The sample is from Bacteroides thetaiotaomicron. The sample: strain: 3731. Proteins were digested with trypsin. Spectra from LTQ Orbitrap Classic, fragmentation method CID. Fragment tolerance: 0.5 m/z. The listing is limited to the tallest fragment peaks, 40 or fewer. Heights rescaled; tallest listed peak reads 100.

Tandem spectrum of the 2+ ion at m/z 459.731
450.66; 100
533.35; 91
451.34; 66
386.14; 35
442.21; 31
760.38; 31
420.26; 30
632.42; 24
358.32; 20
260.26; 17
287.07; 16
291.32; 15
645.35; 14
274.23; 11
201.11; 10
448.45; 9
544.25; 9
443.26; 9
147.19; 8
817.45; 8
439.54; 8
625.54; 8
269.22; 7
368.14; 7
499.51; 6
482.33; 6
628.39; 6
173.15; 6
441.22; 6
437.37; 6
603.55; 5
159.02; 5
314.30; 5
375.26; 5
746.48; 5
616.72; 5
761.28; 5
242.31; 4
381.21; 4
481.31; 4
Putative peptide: DGNVIESGK - 0.99
Modifications: none | Calculated monoisotopic mass: 917.4454 Da | Bond coverage: 6 of 8 | Measured neutral mass: 917.447 Da
Labelled peaks: 147.19 y1 | 173.15 b2 | 269.22 b3-18 | 274.23 y3-17 | 287.07 b3 | 291.32 y3 | 358.32 a4 | 368.14 b4-18 | 386.14 b4 | 420.26 y4 | 450.66 precursor-18^2 | 481.31 b5-18 | 482.33 b5-17 | 533.35 y5 | 628.39 b6 | 632.42 y6 | 746.48 y7